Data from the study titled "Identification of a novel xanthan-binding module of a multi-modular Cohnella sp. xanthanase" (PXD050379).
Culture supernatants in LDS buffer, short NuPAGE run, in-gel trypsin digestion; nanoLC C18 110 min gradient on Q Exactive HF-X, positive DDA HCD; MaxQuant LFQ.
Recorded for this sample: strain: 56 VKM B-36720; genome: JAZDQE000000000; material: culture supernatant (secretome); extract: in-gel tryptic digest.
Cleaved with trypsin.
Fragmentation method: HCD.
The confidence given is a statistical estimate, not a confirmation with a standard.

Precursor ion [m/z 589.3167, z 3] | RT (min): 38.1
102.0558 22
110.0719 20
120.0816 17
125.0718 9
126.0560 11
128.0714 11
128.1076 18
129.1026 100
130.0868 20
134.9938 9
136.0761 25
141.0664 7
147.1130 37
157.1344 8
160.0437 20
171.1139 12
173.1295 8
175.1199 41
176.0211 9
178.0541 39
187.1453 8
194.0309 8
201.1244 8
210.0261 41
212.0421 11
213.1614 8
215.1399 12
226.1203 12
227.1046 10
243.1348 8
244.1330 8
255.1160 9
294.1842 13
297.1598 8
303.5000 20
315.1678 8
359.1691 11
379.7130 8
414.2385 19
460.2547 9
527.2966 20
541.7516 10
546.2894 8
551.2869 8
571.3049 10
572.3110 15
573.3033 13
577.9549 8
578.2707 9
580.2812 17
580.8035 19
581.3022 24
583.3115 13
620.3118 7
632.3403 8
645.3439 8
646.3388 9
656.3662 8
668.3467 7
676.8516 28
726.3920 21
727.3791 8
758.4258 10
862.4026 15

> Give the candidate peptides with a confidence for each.
ADKVLEINTHHDVFK, probability 0.99

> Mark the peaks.
m/z 102.0558: imm E
m/z 110.0719: imm H
m/z 120.0816: imm F
m/z 129.1026: y1-H2O
m/z 130.0868: y1-NH3
m/z 147.1130: y1
m/z 294.1842: y2
m/z 297.1598: b3-H2O
m/z 315.1678: b3
m/z 414.2385: b4
m/z 527.2966: y13+++
m/z 583.3115: prec-H2O+++
m/z 620.3118: y10++
m/z 645.3439: y5
m/z 656.3662: b6
m/z 668.3467: y11-NH3++
m/z 676.8516: y11++
m/z 726.3920: y12++